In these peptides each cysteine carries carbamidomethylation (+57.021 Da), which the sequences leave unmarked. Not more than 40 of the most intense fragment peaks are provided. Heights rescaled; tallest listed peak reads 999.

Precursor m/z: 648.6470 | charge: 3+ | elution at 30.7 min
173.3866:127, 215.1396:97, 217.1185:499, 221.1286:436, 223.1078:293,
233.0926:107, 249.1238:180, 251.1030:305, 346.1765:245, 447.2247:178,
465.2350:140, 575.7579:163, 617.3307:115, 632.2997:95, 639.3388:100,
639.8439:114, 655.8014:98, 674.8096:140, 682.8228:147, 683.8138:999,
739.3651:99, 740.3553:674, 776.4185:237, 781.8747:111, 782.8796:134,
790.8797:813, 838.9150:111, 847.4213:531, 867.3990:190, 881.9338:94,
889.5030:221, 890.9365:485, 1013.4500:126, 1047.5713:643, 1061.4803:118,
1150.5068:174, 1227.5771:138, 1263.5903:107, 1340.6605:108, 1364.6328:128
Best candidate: YSLTIGTFGHGGDGNLHPT - very likely
Monoisotopic mass: 1942.9173 Da; Matched intensity: 70%; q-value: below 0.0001; Protein match: Putative FAD-linked oxidoreductase (FEAC_02110, A0A0D8FY07); Location: 378-396; Protein's organism: Ferrimicrobium acidiphilum; Termini: one end was not made by the enzyme; Residues the ladder does not order: G6-F8, G9-H10, G11-H17, P18-T19
Annotation: y2 = 217.1185; y9 = 867.3990; y11 = 1061.4803; y14^2 = 683.8138; y15^2 = 740.3553; y16^2 = 790.8797; y17^2 = 847.4213; y18^2 = 890.9365; b2 = 251.1030; b4 = 465.2350; y14-H2O^2 = 674.8096; y16-H2O^2 = 781.8747; y17-NH3^2 = 838.9150; y18-H2O^2 = 881.9338; b2-H2O = 233.0926; b3-H2O = 346.1765; b4-H2O = 447.2247; b6-H2O = 617.3307; a2 = 223.1078; int. LT = 215.1396; int. TF-CO = 221.1286; int. TF = 249.1238

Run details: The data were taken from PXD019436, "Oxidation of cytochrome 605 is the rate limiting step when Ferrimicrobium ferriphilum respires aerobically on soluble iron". This one is from Ferrimicrobium acidiphilum DSM 19497. Digestion enzyme: trypsin. Data were collected with HCD fragmentation on Orbitrap Fusion.